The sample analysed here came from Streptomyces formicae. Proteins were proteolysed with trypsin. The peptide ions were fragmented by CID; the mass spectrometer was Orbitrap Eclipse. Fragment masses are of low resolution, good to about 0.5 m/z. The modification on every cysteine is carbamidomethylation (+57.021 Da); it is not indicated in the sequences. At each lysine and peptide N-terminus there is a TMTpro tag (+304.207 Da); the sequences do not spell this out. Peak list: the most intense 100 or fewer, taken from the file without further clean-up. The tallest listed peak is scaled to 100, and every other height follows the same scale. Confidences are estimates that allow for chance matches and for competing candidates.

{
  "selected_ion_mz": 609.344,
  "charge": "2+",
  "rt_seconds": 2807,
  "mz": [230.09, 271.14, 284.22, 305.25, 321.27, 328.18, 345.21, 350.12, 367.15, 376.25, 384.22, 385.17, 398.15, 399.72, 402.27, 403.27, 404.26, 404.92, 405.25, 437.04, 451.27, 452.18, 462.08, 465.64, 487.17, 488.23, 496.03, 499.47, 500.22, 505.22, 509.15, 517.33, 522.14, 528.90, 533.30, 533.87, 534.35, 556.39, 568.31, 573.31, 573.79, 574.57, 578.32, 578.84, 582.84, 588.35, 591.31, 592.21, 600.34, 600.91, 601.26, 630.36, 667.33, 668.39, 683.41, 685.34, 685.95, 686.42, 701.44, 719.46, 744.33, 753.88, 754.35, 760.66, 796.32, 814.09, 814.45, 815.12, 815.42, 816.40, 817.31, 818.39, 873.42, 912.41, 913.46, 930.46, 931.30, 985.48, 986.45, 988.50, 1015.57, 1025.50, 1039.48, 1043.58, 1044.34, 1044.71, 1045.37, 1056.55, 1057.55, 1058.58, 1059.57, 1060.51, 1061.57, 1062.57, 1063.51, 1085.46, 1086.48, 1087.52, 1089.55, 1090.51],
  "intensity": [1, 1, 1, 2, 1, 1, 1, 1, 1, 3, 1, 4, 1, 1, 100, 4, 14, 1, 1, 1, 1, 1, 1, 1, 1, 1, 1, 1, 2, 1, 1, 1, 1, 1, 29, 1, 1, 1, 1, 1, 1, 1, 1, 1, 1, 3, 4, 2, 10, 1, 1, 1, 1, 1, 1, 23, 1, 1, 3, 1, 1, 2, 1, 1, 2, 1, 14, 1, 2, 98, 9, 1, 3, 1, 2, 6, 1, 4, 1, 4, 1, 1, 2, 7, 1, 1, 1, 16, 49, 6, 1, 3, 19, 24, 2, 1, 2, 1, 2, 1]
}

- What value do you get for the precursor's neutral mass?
  1216.673 Da, the result of (m/z minus 1.00728) times 2.

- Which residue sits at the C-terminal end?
  R (arginine).

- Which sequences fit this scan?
  VEPADGGLR (very strong)

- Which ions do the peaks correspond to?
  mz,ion
376.25,a1+
385.17,y4-NH3+
402.27,y4+
403.27,y4+ 13C
404.26,b1+
533.30,b2+
588.35,y6+
600.34,parent-H2O++
685.34,y7+
701.44,b4+
814.45,y8+
816.40,b5+
817.31,b5+ 13C
873.42,b6+
913.46,b7-NH3+
930.46,b7+
931.30,b7+ 13C
1043.58,b8+

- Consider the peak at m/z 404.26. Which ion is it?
  m/z 404.26, ion b1+, the first residue (V), charge 1+.